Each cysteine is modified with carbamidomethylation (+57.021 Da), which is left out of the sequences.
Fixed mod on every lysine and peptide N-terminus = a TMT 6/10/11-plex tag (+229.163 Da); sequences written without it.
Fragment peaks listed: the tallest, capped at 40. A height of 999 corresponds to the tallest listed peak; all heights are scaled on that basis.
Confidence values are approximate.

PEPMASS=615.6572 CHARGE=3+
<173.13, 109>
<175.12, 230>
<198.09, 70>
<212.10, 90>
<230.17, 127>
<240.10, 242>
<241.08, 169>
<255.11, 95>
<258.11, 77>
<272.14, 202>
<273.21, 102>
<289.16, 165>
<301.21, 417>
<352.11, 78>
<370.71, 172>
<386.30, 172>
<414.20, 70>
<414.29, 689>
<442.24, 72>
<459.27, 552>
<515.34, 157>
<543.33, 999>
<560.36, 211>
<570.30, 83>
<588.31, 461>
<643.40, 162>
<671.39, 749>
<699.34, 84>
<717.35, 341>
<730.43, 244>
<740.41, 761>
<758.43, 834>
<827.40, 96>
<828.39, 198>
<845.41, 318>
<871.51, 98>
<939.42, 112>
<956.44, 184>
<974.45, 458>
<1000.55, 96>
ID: AIEQSIEQEEGLNR, 0.99
PTMs: only the fixed ones | Theoretical neutral mass: 1843.9479 Da | Precursor error: +1.0 ppm
Fragment ions:
175.12 → y1
230.17 → intact tag
240.10 → internal EQ-H2O
258.11 → internal EQ
272.14 → y2-NH3
273.21 → a1
289.16 → y2
301.21 → b1
386.30 → a2
414.20 → y7-H2O++
414.29 → b2
442.24 → y4-NH3
459.27 → y4
515.34 → a3
543.33 → b3
570.30 → y5-H2O
588.31 → y5
643.40 → a4
671.39 → b4
699.34 → y6-H2O
717.35 → y6
730.43 → a5
740.41 → b5-H2O
758.43 → b5
827.40 → y7-H2O
828.39 → y7-NH3
845.41 → y7
871.51 → b6
956.44 → y8-H2O
974.45 → y8
1000.55 → b7

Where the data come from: The sample was sourced from Rattus norvegicus. Recorded for this sample: material: whole brain. Peptides were generated by digestion with trypsin. Acquired on Orbitrap Fusion with HCD.